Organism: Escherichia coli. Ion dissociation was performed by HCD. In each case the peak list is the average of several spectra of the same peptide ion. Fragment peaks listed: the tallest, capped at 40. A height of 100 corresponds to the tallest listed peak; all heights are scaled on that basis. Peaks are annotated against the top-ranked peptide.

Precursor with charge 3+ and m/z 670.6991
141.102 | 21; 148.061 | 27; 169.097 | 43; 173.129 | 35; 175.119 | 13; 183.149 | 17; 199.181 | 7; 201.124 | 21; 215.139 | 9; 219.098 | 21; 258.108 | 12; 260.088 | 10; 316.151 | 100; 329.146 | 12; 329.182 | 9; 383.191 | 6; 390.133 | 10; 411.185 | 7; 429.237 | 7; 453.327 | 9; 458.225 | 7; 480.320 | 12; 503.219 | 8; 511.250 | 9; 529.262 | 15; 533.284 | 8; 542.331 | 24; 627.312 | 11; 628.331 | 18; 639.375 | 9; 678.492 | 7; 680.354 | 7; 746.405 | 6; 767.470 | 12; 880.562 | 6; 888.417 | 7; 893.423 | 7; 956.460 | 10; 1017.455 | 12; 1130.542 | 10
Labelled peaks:
- PA-CO internal, 141.102
- y(1)+, 148.061
- PA internal, 169.097
- a(2)+, 173.129
- b(2)+, 201.124
- y(2)+, 219.098
- QE internal, 258.108
- y(3)+, 316.151
- QEA internal, 329.146
- b(3)+, 329.182
- MEE internal, 390.133
- y(4)+, 429.237
- b(4)+, 458.225
- MEEI internal, 503.219
- b(5)-H2O+, 511.250
- b(5)+, 529.262
- b(6)+, 628.331
- y(6)+, 639.375
- y(7)+, 767.470
- b(8)+, 888.417
- b(9)+, 1017.455
- b(10)+, 1130.542
What it could be:
#1 SLQEAVMEEIIKPILPAE: confident
Modifications: none; Monoisotopic mass: 2009.0755 Da; Share of listed intensity explained: 71%; Cleavages seen: 14 of 17; Protein: S-adenosylmethionine synthase (metK, P0A817); Species: Escherichia coli